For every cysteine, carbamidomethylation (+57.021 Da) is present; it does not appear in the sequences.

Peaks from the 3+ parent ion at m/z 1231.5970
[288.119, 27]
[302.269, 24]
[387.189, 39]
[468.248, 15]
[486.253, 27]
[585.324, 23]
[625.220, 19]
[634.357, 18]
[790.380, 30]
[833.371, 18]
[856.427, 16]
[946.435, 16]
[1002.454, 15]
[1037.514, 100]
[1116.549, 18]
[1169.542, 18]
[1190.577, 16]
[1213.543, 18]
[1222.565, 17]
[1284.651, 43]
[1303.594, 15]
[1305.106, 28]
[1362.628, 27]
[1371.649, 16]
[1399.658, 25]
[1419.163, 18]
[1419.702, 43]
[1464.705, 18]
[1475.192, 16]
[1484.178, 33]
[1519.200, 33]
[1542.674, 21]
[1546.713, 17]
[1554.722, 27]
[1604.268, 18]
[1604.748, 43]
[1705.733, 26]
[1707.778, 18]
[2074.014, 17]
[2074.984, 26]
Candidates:
  TGEVVVAAELDGDVTSAELTVNHAEDSAVLEVCHR (confidence 0.90)
PTMs: only the fixed ones | Mass error: +1.5 ppm | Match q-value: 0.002 | Protein: Adhesin domain-containing protein (Esi_0024_0144, D8LJ91) | Residues: 183-217 | Measured neutral mass: 3691.769 Da | Residues the ladder does not order: T1-E3, A8-E9, G12-V14, T15-R35
Ion assignments: [(288.119, "b3"), (387.189, "b4"), (468.248, "b5-H2O"), (486.253, "b5"), (585.324, "b6"), (856.427, "b9"), (1169.542, "y21^2+"), (1303.594, "b26-NH3^2+"), (1305.106, "y24^2+"), (1362.628, "y25^2+"), (1419.163, "y26^2+"), (1475.192, "y27-NH3^2+"), (1519.200, "y28^2+"), (1554.722, "y29^2+"), (1604.268, "y30^2+")]

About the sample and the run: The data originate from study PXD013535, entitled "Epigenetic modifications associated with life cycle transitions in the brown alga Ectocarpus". Material from Ectocarpus siliculosus was analysed. Recorded for this sample: strain: Ec32; material: histones from isolated nuclei; extract: acid-extracted histones, SDS-PAGE gel band, protease digest. For digestion, trypsin was used. Mass spectrometer Q Exactive HF-X, fragmentation HCD.